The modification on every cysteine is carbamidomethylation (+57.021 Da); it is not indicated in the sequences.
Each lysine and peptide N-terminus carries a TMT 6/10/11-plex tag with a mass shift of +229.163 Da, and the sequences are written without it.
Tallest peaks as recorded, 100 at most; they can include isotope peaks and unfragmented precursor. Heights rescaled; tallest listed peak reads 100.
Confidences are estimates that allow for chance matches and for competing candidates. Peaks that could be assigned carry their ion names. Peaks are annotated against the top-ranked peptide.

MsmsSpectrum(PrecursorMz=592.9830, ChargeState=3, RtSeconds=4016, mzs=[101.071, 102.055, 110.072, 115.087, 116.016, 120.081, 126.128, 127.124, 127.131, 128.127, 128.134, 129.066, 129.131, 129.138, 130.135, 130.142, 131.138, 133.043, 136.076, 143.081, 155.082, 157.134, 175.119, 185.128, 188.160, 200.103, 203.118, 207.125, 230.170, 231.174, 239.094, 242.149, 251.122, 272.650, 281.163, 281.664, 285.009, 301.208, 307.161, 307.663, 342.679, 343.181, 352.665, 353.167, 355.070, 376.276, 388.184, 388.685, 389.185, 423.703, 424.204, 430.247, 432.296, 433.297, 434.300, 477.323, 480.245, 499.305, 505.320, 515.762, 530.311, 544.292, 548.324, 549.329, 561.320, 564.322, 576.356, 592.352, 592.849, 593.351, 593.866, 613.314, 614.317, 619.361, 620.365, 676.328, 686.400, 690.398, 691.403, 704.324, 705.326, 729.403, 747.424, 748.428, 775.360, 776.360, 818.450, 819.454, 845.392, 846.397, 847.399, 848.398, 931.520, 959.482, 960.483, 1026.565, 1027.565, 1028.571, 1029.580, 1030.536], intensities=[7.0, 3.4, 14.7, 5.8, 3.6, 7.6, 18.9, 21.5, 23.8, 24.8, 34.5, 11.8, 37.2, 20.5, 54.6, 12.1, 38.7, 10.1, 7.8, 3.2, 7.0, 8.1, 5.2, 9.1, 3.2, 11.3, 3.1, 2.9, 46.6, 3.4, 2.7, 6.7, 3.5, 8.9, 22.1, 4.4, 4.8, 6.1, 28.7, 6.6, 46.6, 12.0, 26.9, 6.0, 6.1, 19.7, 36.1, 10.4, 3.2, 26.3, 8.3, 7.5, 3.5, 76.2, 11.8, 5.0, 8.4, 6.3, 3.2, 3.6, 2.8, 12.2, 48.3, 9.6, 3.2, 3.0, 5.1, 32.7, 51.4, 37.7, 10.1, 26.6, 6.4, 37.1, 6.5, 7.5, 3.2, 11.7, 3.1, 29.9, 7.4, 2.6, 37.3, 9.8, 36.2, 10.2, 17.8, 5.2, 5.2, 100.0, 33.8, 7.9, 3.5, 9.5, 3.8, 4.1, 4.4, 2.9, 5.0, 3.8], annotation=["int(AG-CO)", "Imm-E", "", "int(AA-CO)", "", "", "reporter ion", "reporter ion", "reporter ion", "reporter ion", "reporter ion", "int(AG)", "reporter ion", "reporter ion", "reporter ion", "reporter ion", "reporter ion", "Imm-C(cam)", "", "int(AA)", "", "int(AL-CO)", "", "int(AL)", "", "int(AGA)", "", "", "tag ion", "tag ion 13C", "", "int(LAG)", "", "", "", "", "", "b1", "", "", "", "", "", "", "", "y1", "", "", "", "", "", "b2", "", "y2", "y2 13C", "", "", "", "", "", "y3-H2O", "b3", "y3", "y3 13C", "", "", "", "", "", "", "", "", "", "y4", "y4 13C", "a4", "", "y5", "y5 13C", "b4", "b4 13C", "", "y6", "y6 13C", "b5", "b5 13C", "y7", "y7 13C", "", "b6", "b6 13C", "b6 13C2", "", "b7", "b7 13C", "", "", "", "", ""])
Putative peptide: AENCAALAGAAN[Deamidated]GK (confidence 0.99)
PTMs: deamidation on N12; Explained intensity: 64%; Bond coverage: 13 of 13; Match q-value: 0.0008; Source protein: C-type lectin domain family 3 member B (CLEC3B, A0A8C0N269); Position in protein: 170-183; Protein's organism: Canis lupus

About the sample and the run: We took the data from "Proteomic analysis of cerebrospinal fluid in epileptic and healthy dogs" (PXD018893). Sample species: Canis lupus familiaris. Recorded for this sample: material: cerebrospinal fluid. Protease used: trypsin. Instrument = Q Exactive Plus.